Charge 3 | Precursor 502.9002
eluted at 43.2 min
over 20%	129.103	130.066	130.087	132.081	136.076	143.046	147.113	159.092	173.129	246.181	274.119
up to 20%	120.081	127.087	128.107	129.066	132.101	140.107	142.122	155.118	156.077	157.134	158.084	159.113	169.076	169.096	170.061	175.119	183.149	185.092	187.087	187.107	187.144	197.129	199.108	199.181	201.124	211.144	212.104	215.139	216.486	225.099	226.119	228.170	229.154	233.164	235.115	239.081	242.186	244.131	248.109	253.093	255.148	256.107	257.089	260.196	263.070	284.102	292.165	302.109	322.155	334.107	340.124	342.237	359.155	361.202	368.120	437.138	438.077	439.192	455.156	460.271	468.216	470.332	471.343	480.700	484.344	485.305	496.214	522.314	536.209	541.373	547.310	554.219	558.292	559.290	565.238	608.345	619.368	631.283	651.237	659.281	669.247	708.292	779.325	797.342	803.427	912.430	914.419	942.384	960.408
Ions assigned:
* 129.103 = y1-H2O
* 130.087 = y1-NH3
* 136.076 = immonium Y
* 147.113 = y1
* 159.092 = immonium W
* 228.170 = y2-H2O
* 229.154 = y2-NH3
* 246.181 = y2
* 274.119 = a2
* 284.102 = b2-H2O
* 302.109 = b2
* 340.124 = int(DHS)
* 359.155 = int(KDD)
* 361.202 = y3
* 368.120 = int(DDH)
* 439.192 = int(DHSV)
* 460.271 = y4
* 480.700 = b7++
* 496.214 = int(KDDH)
* 547.310 = y5
* 565.238 = b9-NH3++
* 708.292 = b5
* 914.419 = y8
* 942.384 = b7-H2O
Likeliest peptide: DWYKDDHSVDVK (prob. 99%)
Chemical formula: C67H95N17O23
Precursor mass error: +0.1 ppm
Intensity explained: 49%
Backbone bonds with an ion: 8 of 11
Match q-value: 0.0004
Protein match: GPI anchored protein, putative (AFUA_4G09600, Q4WPK6)
Precursor neutral mass: 1505.679 Da
Order taken from the database: D1-W2, Y3-K4, D6-H7

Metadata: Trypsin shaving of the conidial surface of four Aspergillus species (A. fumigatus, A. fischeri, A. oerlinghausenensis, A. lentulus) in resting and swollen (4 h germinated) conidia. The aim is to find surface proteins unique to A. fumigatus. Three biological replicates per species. Conditions of this sample: material: conidial surface peptides (trypsin shaving); medium: potato dextrose agar. Digest: trypsin. Tandem mass spectra were obtained on Q Exactive HF.